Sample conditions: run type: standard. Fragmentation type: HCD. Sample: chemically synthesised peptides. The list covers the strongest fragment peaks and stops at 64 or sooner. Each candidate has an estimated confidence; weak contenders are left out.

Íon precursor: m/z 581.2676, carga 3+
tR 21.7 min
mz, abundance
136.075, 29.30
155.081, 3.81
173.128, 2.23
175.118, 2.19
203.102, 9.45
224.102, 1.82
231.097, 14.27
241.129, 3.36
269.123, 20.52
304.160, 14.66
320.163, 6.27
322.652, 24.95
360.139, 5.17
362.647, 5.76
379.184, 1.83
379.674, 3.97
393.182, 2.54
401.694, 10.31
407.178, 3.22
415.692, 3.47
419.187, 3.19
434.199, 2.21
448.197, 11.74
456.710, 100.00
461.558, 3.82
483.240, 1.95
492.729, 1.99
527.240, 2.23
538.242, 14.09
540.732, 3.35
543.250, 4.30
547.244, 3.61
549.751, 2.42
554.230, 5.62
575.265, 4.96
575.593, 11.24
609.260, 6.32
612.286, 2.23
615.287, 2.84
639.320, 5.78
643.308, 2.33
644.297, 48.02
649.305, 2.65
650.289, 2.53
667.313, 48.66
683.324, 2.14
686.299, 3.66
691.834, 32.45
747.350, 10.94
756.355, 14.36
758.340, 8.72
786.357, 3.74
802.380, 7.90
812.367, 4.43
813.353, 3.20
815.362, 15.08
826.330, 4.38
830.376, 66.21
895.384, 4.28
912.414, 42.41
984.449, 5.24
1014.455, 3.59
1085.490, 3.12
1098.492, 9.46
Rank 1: NTHGSGIYPGNPQDER
How sure: 0.99
Competing matches: none close
Mods: none
Molecular formula: C72H108N24O27
Error: -0.3 ppm
Bonds covered: 11 of 15
Marked peaks: y1 (175.118), y2 (304.160), y3 (419.187), y4 (547.244), y5 (644.297), y5++ (322.652), y6 (758.340), y6++ (379.674), y7 (815.362), y8 (912.414), y8++ (456.710), y9++ (538.242), y15+++ (543.250), b6 (554.230), b7 (667.313), b8 (830.376), b8++ (415.692), b10 (984.449), b10++ (492.729), b11 (1098.492), b11++ (549.751), y8-NH3 (895.384), y8-NH3++ (448.197), b7-H2O (649.305), b7-NH3 (650.289), b8-H2O (812.367), b8-NH3 (813.353), b8-NH3++ (407.178), a7 (639.320), a8 (802.380), precursor-H2O+++ (575.265), precursor-NH3+++ (575.593), internal PG (155.081), internal PGN (269.123), internal PGNPQD (609.260), Y immonium (136.075)
Probably co-isolated: TEEPTVASESVENGHR, 3+, precursor 581.27. Ions: b2 (231.097), b3 (360.139), y4 (483.240), y5 (612.286), y9 (1014.455), y10 (1085.490)